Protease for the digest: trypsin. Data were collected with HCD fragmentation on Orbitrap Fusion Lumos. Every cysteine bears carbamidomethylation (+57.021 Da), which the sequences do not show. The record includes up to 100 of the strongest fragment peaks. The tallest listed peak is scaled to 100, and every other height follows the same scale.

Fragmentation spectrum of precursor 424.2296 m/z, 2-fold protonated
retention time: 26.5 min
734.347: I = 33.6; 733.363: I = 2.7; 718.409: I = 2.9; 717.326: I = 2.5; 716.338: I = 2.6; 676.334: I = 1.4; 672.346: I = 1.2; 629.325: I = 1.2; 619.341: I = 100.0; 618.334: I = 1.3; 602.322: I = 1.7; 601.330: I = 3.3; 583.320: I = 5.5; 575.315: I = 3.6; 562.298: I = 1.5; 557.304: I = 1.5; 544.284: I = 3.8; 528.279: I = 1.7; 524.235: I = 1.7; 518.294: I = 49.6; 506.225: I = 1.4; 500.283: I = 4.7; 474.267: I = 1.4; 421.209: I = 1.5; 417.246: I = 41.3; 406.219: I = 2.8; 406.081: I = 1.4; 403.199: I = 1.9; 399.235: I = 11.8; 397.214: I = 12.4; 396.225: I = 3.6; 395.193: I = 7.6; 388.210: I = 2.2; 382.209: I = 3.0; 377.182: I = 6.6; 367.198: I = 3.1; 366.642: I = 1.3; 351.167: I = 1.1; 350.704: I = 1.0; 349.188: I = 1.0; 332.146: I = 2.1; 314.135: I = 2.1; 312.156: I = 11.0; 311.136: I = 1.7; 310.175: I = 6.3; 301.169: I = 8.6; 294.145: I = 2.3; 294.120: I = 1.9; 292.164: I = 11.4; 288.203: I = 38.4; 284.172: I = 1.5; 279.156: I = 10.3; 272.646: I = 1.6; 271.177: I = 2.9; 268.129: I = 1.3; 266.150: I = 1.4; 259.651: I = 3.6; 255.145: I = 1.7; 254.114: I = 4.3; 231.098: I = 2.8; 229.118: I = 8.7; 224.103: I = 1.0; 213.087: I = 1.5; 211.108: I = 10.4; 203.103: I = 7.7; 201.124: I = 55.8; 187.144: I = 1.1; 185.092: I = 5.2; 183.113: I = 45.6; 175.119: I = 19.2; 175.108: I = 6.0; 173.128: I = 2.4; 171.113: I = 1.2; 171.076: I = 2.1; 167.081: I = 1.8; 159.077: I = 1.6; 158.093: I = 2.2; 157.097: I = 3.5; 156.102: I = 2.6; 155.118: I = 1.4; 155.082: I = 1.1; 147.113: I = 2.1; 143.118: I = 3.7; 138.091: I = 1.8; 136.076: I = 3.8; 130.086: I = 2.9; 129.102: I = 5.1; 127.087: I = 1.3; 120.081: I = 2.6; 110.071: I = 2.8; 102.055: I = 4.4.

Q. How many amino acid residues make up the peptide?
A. Residue count: 7.

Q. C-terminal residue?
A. R, that is, arginine.

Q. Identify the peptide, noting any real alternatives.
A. EVTTEIR
Reliability: 99%
Close rivals: -

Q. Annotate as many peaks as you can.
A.
* 619.341 = y5+
* 201.124 = a2+
* 518.294 = y4+
* 417.246 = y3+
* 288.203 = y2+
* 175.119 = y1+
* 399.235 = y3-H2O+
* 312.156 = b3-H2O+
* 211.108 = b2-H2O+
* 229.118 = b2+
* 301.169 = y5-H2O++
* 203.103 = int. TT
* 310.175 = y5++
* 175.108 = int. TT-CO
* 185.092 = int. TT-H2O
* 500.283 = y4-H2O+
* 102.055 = a1+
* 259.651 = y4++
* 601.330 = y5-H2O+
* 271.177 = y2-NH3+
* 718.409 = y6+
* 231.098 = int. TE
* 158.093 = y1-NH3+
* 332.146 = int. TTE
* 314.135 = int. TTE-H2O
* 213.087 = int. TE-H2O
* 350.704 = y6-H2O++

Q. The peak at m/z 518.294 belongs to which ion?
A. m/z 518.294 is due to y4+, that is, the last 4 residues (TEIR), charge 1+.

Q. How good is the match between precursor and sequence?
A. Theoretical m/z = 424.2296, thus error = -0.1 ppm.